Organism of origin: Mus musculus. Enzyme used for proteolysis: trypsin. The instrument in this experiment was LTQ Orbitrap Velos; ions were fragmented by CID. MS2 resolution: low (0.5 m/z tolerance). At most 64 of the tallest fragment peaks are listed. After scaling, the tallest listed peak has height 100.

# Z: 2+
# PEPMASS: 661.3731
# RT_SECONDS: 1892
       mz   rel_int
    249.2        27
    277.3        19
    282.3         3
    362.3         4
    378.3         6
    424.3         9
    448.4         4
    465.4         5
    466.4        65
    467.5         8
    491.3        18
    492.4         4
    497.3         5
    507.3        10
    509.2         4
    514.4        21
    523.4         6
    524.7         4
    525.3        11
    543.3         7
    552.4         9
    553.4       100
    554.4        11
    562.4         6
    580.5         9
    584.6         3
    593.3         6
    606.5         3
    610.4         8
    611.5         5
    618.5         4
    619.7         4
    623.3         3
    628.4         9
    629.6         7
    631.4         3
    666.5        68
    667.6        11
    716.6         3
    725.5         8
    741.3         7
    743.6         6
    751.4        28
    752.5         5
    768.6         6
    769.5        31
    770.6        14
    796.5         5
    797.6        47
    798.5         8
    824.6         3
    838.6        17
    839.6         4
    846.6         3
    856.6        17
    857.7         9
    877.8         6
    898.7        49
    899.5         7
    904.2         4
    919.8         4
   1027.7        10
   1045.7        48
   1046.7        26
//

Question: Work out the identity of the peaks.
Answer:
466.4	y4
553.4	y5
666.5	y6
797.6	y7
898.7	y8
1045.7	y9
523.4	y9++
277.3	b2
424.3	b3
525.3	b4
769.5	b6
856.6	b7
448.4	y4-H2O
1027.7	y9-H2O
514.4	y9-H2O++
507.3	b4-H2O
751.4	b6-H2O
249.2	a2
497.3	a4
628.4	a5
467.5	y4 M+1
554.4	y5 M+1
667.6	y6 M+1
752.5	b6-H2O M+1
770.6	b6 M+1
798.5	y7 M+1
857.7	b7 M+1
899.5	y8 M+1
1046.7	y9 M+1

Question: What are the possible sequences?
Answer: YIFTMLSPLAR(+10.01) (99%)

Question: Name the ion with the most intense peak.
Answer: The identity of the m/z 553.4 peak is y5: the last 5 residues (SPLAR), charge 1+.